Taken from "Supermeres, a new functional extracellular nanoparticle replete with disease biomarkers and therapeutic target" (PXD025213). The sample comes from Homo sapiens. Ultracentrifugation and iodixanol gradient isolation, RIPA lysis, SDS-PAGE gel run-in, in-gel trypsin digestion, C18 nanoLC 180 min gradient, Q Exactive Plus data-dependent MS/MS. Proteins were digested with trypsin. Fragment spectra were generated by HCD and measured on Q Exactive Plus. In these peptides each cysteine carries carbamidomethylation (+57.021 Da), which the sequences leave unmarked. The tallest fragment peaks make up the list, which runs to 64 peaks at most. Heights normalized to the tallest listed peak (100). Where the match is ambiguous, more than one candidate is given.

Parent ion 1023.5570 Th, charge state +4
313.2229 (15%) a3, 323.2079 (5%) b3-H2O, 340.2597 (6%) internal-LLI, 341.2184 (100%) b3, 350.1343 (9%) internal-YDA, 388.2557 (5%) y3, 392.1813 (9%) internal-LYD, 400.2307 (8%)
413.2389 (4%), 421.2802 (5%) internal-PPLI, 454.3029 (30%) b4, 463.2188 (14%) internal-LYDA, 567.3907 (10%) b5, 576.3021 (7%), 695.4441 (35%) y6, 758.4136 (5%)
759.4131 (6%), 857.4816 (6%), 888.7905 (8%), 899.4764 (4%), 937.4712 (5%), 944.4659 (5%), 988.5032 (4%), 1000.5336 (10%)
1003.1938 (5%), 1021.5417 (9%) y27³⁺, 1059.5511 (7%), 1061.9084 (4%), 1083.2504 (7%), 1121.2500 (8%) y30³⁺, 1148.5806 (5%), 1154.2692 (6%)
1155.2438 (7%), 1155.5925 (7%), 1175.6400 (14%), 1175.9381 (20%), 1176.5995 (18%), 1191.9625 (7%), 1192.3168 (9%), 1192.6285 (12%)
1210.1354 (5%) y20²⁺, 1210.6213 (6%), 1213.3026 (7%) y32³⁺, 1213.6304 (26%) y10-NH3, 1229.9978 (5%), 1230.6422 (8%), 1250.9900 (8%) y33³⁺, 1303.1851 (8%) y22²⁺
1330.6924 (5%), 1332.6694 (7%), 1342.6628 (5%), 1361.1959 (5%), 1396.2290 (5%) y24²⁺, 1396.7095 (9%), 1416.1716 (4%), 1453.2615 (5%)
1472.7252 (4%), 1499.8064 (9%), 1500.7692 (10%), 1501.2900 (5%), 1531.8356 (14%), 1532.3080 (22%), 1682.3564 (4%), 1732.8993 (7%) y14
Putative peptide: NLLILYDAIGTLADSVGHHLNKPEYIQM(+15.99)LM(+15.99)PPLIQK - 0.90
Mods: oxidation on M28 and oxidation on M30 | Molecular formula: C186H300N46O53S2 | Monoisotopic mass: 4090.1635 Da | Error: +8.6 ppm | Share of listed intensity explained: 50% | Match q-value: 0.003 | Protein: Transportin-1 (TNPO1, Q92973) | Position in protein: 545-580 | Protein's organism: Homo sapiens | Observed mass: 4090.199 Da | Residues whose order the peaks leave open: N1-L3, D7-I9, G10-L12, A13-D14, S15-V16, G17-K22, P23-M30, P31-L33, I34-K36